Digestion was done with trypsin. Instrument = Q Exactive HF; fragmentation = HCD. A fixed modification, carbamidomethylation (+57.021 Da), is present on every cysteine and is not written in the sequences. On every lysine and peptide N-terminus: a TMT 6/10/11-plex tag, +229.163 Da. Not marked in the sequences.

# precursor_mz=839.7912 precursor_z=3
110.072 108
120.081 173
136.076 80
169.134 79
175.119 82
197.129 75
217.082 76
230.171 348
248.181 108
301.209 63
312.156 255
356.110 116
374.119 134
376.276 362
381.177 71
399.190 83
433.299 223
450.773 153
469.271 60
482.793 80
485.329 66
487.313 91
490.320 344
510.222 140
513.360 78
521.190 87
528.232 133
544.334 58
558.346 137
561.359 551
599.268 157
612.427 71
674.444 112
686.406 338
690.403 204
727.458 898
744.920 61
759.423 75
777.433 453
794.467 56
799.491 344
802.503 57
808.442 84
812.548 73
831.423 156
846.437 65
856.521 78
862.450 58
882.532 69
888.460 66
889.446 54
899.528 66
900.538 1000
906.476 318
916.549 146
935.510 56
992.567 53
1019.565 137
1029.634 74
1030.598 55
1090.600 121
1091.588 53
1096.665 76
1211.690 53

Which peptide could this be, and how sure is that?
ASVAQLTPVDSEALESEANK (prob. 0.99)

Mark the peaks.
169.134 = int PV-CO; 197.129 = int PV; 217.082 = int SE; 230.171 = whole tag; 301.209 = b1; 312.156 = int PVD; 376.276 = y1; 399.190 = int PVDS; 487.313 = b3; 490.320 = y2; 528.232 = int PVDSE; 544.334 = y3-NH3; 558.346 = b4; 561.359 = y3; 599.268 = int PVDSEA; 686.406 = b5; 690.403 = y4; 759.423 = y5-H2O; 777.433 = y5; 799.491 = b6; 882.532 = b7-H2O; 888.460 = y6-H2O; 889.446 = y6-NH3; 900.538 = b7; 906.476 = y6; 1019.565 = y7; 1090.600 = y8; 1096.665 = b9; 1211.690 = b10

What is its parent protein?
Laminin subunit gamma-1 (Lamc1, F1MAA7), residues 1267 to 1286; the same sequence is also encoded elsewhere (other genes: 1).

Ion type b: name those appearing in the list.
b1, b3, b4, b5, b6, b7, b9 and b10.

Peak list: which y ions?
y1, y2, y3, y4, y5, y6, y7 and y8.